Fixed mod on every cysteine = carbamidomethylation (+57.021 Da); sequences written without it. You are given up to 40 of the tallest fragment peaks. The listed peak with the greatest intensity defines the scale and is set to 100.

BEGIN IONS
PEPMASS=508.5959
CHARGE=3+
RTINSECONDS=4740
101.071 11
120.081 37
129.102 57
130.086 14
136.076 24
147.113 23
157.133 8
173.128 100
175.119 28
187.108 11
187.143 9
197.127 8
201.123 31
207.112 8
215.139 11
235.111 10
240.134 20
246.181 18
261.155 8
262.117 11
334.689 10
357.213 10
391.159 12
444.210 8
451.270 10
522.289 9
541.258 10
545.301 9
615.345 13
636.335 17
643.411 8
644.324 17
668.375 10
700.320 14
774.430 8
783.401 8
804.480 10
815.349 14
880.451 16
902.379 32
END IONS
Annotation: none made
Suggested sequence: unidentified
Neutral mass: 1522.766 Da

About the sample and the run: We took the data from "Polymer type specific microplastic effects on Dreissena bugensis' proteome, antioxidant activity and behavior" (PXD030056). organism=Dreissena rostriformis bugensis. Enzymatic digestion was performed using trypsin. What were the spectra measured on? Q Exactive HF-X.